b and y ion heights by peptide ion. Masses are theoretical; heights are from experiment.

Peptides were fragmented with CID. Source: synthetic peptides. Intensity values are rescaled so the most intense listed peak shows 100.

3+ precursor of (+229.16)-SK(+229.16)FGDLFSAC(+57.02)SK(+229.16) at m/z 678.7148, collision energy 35
1253.729,1% = b7
1106.661,2% = b6
1041.560,18% = y7
993.577,3% = b5
928.476,6% = y6
859.471,2% = y11++
829.934,3% = b11++
821.529,1% = b3
786.418,6% = b10++
781.408,18% = y5
706.403,6% = b9++
694.376,10% = y4
627.368,17% = b7++
623.338,14% = y3
553.834,17% = b6++
497.292,100% = b5++
464.742,2% = y6++
463.308,9% = y2
439.779,1% = b4++
411.268,1% = b3++
376.276,4% = y1
337.734,1% = b2++

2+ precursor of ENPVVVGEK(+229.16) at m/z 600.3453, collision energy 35
1070.641,1% = y8
956.598,7% = y7
859.545,3% = y6
824.415,15% = b8
760.477,19% = y5
695.372,18% = b7
661.408,67% = y4
638.351,37% = b6
562.340,100% = y3
539.282,31% = b5
535.824,5% = y8++
505.318,39% = y2
478.803,52% = y7++
440.214,8% = b4
430.276,3% = y6++
380.742,1% = y5++
376.276,28% = y1
341.146,2% = b3
331.208,1% = y4++
244.093,3% = b2

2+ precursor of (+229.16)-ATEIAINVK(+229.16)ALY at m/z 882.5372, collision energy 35
1463.867,11% = y11
1362.819,6% = y10
1233.777,17% = y9
1120.693,30% = y8
1049.656,20% = y7
1041.614,13% = b8
942.546,16% = b7
936.572,26% = y6
828.503,22% = b6
822.529,11% = y5
792.000,99% = b11++
735.458,100% = b10++
723.460,20% = y4
715.419,32% = b5
699.940,80% = b9++
644.382,26% = b4
617.392,1% = y9++
560.850,5% = y8++
531.298,31% = b3
525.331,3% = y7++
402.255,6% = b2
301.207,7% = b1

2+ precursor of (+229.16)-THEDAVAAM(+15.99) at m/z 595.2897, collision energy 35
1024.526,33% = b8
953.489,38% = b7
882.452,61% = b6
859.361,1% = y8
783.383,8% = b5
712.346,6% = b4
512.767,100% = b8++
478.233,14% = y5
477.248,96% = b7++
468.277,5% = b2
441.730,22% = b6++
430.184,2% = y8++
407.196,5% = y4
392.195,8% = b5++
356.677,3% = b4++
308.127,21% = y3
237.090,17% = y2

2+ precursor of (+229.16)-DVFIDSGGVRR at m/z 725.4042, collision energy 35
1275.689,30% = b10
1119.588,2% = b9
1105.611,11% = y10
1020.520,1% = b8
1006.543,2% = y9
963.498,1% = b7
906.477,2% = b6
859.474,1% = y8
819.445,100% = b5
746.390,2% = y7
704.418,14% = b4
638.348,22% = b10++
631.363,75% = y6
591.334,6% = b3
553.309,32% = y10++
544.331,8% = y5
444.266,6% = b2
345.197,18% = b1
316.185,5% = y6++

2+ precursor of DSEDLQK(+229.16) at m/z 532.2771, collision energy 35
732.445,15% = y4
688.278,44% = b6
617.418,16% = y3
560.220,61% = b5
504.334,100% = y2
474.764,7% = y6++
447.136,20% = b4
431.248,20% = y5++
376.276,95% = y1
332.109,3% = b3

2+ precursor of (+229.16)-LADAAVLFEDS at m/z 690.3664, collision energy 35
1159.656,9% = b9
1037.479,3% = y10
1030.613,45% = b8
966.441,2% = y9
883.545,91% = b7
851.415,2% = y8
780.377,5% = y7
770.461,100% = b6
709.340,10% = y6
671.393,81% = b5
610.272,57% = y5
600.355,18% = b4
529.318,11% = b3
497.188,36% = y4
414.291,4% = b2
350.119,13% = y3
343.254,4% = b1